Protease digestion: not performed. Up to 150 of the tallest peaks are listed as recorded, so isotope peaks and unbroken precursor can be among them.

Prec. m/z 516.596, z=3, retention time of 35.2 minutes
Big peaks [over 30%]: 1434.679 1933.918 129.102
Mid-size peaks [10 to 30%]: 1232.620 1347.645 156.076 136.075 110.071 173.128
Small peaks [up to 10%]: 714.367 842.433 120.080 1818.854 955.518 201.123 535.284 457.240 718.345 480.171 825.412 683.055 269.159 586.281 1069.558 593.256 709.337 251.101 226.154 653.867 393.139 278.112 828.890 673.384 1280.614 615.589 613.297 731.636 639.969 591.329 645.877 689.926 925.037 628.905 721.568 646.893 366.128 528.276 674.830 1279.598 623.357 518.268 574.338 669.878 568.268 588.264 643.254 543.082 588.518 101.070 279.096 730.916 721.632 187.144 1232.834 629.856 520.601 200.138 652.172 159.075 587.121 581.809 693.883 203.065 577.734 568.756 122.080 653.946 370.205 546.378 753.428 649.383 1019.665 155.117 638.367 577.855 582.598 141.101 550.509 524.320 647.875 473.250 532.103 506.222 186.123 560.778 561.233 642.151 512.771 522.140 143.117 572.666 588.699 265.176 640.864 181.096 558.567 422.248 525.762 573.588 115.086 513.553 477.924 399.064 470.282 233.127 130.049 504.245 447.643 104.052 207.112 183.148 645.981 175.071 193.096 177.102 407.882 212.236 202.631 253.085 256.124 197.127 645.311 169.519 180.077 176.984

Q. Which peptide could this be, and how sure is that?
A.
1) LSDYNIQKESTLH (firm)

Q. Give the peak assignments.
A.
101.070 → imm Q
110.071 → imm H
136.075 → imm Y
156.076 → y1
173.128 → a2
175.071 → int. SD-CO
201.123 → b2
203.065 → int. SD
251.101 → int. DY-CO
269.159 → y2
278.112 → int. YN
279.096 → int. DY
366.128 → int. SDY
370.205 → y3
393.139 → int. DYN
457.240 → y4
480.171 → int. SDYN
506.222 → int. DYNI
535.284 → y9 2+
568.268 → y5-H2O
586.281 → y5
593.256 → b5
709.337 → y12-NH3 2+
825.412 → y7-NH3
842.433 → y7
955.518 → y8
1069.558 → y9
1232.620 → y10
1347.645 → y11
1434.679 → y12